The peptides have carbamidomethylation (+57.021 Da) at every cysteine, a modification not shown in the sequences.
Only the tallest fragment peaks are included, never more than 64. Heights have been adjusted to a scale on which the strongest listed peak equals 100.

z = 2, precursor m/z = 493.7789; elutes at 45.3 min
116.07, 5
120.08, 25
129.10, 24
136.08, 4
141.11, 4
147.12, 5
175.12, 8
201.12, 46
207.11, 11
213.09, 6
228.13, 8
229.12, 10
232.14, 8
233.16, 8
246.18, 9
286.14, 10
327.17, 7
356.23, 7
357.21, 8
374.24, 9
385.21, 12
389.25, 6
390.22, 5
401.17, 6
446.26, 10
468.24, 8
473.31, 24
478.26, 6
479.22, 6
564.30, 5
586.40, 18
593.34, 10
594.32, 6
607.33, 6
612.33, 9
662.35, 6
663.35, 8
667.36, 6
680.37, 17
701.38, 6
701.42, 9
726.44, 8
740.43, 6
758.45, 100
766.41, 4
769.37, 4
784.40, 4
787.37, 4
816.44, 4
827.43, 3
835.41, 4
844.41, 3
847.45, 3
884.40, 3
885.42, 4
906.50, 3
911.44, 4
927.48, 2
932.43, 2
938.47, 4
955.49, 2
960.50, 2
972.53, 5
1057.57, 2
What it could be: {"DLGDIVQVK": "99%"}
Modifications: none
Molecular formula: C43H75N11O15
Calculated monoisotopic mass: 985.5444 Da
Intensity explained: 50%
Precursor neutral mass: 985.543 Da
Residues whose order the peaks leave open: D1-L2, V8-K9
Assigned peaks:
758.45  y7
201.12  a2
473.31  y4
129.10  y1-H2O
586.40  y5
385.21  int. GDIV
286.14  b3
229.12  b2
246.18  y2
374.24  y3
701.42  y6
357.21  y3-NH3
356.23  y3-H2O
401.17  b4
740.43  y7-H2O

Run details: Organism: Cyprinus carpio. Experimental condition: material: skin mucus; treatment: non-exposed control; group: non-exposed control. Cleaved with trypsin. Instrument of acquisition: TripleTOF 5600.